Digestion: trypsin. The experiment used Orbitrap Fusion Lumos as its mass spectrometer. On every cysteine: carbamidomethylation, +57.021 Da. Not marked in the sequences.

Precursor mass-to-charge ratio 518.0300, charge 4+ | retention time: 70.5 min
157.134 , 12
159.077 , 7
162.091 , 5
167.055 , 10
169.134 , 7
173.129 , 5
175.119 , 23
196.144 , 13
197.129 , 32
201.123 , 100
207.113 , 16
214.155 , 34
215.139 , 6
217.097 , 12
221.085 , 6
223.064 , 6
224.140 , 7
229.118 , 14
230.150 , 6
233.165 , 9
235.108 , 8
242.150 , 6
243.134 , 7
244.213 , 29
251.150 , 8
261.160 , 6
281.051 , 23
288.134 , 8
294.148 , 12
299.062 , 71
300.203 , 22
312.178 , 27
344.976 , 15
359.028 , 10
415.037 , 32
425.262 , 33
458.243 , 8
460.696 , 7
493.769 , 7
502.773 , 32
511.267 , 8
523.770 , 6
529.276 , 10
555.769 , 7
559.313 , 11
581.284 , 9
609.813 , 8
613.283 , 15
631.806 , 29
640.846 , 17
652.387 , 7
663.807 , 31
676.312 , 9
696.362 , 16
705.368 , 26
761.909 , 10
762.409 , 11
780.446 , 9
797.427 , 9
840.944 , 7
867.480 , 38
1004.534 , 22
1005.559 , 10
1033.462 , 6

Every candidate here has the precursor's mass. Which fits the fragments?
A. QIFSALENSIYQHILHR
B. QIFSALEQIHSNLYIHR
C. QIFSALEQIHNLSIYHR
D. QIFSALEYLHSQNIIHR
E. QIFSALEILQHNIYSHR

The answer is D. Matched b and y ions stand at 9 for A, 9 for B, 8 for C, 15 for D and 8 for E.

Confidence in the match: 99%
Fragment annotation: 175.119 = y_1+; 312.178 = y_2+; 425.262 = y_3+; 652.387 = y_5+; 780.446 = y_6+; 867.480 = y_7+; 1004.534 = y_8+; 502.773 = y_8++; 559.313 = y_9++; 640.846 = y_10++; 705.368 = y_11++; 761.909 = y_12++; 797.427 = y_13++; 840.944 = y_14++; 242.150 = b_2+; 493.769 = y_8-H2O++; 696.362 = y_11-H2O++; 224.140 = b_2-H2O+; 458.243 = b_4-H2O+; 529.276 = b_5-H2O+; 214.155 = a_2+; 762.409 = y_12++ isotope